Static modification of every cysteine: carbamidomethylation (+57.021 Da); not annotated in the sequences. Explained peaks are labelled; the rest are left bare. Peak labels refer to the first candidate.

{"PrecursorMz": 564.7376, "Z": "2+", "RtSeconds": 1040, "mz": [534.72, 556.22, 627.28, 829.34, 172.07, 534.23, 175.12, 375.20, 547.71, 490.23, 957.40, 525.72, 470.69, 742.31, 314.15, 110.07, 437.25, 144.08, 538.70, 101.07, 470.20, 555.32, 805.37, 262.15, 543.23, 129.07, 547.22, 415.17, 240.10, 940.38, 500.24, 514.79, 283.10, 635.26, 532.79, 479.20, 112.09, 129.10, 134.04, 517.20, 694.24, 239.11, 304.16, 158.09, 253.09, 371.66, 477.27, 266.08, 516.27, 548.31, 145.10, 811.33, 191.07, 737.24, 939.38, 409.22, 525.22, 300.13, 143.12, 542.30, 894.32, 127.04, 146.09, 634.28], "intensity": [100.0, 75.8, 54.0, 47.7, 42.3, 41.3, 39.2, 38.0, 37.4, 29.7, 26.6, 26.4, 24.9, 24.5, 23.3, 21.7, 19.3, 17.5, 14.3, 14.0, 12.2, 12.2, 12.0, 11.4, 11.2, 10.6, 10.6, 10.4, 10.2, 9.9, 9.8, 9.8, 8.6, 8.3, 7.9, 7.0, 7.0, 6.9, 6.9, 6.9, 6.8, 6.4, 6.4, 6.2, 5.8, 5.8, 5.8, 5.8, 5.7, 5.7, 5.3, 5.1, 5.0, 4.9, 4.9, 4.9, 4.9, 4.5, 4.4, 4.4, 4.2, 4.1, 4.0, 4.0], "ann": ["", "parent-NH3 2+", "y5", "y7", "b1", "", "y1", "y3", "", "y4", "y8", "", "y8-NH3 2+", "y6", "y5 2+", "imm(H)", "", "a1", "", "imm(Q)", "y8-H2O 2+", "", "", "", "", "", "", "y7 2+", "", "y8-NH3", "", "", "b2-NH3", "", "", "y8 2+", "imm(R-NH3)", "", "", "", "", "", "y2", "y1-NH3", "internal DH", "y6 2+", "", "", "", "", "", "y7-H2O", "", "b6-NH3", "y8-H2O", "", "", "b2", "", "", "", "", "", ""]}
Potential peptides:
1. [Carbamyl]-QQSDHDAER	99%
Mods: carbamylation on the N-terminus; Formula: C42H65N17O20; Theoretical neutral mass: 1127.4592 Da; Mass error: +1.3 ppm; Share of listed intensity explained: 56%; Bond coverage: 8 of 8; Protein: Plectin (PLEC, Q15149); Protein positions: 2576-2584; Stretches of unproven order: none

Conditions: Derived from Homo sapiens. Conditions of this sample: material: cell line; strain: SNU119. Proteins were proteolysed with trypsin. The fragments were produced by HCD.